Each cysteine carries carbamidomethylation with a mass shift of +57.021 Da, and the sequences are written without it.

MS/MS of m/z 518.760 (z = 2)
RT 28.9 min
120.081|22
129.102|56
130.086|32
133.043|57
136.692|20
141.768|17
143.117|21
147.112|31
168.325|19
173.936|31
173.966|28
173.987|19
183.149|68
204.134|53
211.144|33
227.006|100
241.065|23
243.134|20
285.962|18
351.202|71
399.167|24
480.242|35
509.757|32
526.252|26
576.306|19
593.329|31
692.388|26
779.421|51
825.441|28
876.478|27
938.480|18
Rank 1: CPSVIEFGK [99%]
PTMs: only the fixed ones; Calculated mass: 1035.5059 Da; Matched intensity: 53%; Bonds covered: 8 of 8; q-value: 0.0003; Order not shown by the fragments: none
Fragment assignments: imm. F (120.08); y1-H2O (129.10); y1-NH3 (130.09); a1 (133.04); y1 (147.11); y2 (204.13); int. IE (243.13); y3 (351.20); y4 (480.24); p-H2O 2+ (509.76); y5-NH3 (576.31); y5 (593.33); y6 (692.39); y7 (779.42); y8 (876.48)

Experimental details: This sample is of Homo sapiens origin. Recorded for this sample: treatment: bait: KAT6A-P300 fusion. Proteolysis was carried out with trypsin. Instrument: Orbitrap Exploris 480 (fragmentation by HCD).